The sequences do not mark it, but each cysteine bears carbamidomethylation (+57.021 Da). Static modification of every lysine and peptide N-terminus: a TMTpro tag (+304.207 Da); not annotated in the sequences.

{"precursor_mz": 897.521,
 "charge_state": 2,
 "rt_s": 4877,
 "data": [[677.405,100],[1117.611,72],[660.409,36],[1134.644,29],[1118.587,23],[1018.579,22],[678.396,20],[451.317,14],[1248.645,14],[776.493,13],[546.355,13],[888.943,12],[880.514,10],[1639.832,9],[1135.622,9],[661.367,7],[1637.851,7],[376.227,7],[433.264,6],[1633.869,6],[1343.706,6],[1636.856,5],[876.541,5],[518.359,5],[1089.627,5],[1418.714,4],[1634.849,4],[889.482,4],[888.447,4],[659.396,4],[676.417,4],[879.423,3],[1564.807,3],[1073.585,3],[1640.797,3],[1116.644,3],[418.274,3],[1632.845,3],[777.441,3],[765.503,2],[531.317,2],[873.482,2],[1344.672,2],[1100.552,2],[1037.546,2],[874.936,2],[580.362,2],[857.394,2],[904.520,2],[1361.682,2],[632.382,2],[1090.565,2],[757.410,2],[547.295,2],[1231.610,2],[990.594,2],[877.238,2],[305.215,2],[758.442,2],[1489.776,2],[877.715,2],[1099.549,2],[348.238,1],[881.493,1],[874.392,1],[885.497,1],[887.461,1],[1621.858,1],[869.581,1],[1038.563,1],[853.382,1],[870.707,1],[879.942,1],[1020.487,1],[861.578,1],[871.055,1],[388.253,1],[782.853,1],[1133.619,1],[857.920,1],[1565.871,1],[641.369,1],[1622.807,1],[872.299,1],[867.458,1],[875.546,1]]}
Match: AGINPFNVPEK
ID confidence: very strong, 99%
Lower-ranked matches: -
Modifications: only the fixed ones
Molecular formula: C70[13C]14H134N16[15N]4O22
Theoretical neutral mass: 1793.0333 Da
Intensity explained: 61%
Bonds covered: 8 of 10
Protein's organism: Homo sapiens
Measured neutral mass: 1793.027 Da
Peak labels: 451.32 y1 +K; 580.36 y2 +E; 677.41 y3 +P; 776.49 y4 +V; 1134.64 y7 +PFN; 1248.65 y8 +N; 433.26 b2 +AG; 546.36 b3 +I; 660.41 b4 +N; 904.52 b6 +PF; 1018.58 b7 +N; 1117.61 b8 +V; 1343.71 b10 +PE; 659.40 y3-H2O; 873.48 y5-NH3; 1116.64 y7-H2O; 887.46 b6-NH3; 518.36 a3; 1089.63 a8; 305.22 intact tag

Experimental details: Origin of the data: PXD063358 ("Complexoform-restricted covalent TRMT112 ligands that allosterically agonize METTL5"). The material is from Homo sapiens. Sample conditions: strain: Ramos; material: cells; extract: streptavidin enrichment of probe-labelled proteins (protein-directed ABPP); method: TMT multiplex, MS3, Orbitrap; multiplexed conditions: DMSO or competitors FWG-1A, FWG-1B, FWG-2A, FWG-2B (50 µM, 3 h) followed by alkyne probes FWG-3A, FWG-3B, FWG-4A, FWG-4B (10 µM, 1 h); fraction: 09. The protein sample was treated with trypsin for digestion. Fragmented using CID.